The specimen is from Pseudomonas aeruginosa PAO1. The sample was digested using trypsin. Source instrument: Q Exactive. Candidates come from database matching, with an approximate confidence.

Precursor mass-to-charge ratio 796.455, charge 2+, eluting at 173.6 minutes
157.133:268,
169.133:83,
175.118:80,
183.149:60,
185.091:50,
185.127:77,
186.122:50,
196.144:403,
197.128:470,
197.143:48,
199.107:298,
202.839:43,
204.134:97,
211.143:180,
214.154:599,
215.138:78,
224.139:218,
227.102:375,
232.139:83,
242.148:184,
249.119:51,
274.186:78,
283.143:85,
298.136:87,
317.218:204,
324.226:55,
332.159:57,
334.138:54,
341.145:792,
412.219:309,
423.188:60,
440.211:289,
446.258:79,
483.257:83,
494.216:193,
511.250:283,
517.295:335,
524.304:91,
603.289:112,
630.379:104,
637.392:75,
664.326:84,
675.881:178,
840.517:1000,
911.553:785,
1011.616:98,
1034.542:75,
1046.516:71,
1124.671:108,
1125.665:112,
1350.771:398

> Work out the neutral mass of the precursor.
1590.895 Da, the result of (m/z minus 1.00728) times 2.

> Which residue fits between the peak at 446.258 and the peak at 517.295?
It works out to 71.037, which fits alanine (A) (residue mass 71.037).

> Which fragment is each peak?
y2 at 204.134 | y3 at 317.218 | y4 at 446.258 | y5 at 517.295 | y6 at 630.379 | y8 at 840.517 | y9 at 911.553 | y11 at 1124.671 | y13 at 1350.771 | y13^2+ at 675.881 | b2 at 242.148 | y2-18 at 186.122 | b2-18 at 224.139 | b6-17 at 664.326 | a2 at 214.154 | internal-IA-28 at 157.133 | internal-LP-28 at 183.149 | internal-IA at 185.127 | internal-PE-28 at 199.107 | internal-LP at 211.143 | internal-PE at 227.102 | internal-PLI at 324.226 | internal-PEN at 341.145 | internal-PENV at 440.211 | internal-PENVA at 511.250 | internal-PLIAE at 524.304 | internal-PLIAEL at 637.392 | y11 M+1 at 1125.665

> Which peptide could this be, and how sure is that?
#1 QLPENVAPLIAELGK | 99%

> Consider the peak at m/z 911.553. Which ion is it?
That's y9 at m/z 911.553, in other words the last 9 residues (APLIAELGK), charge 1+.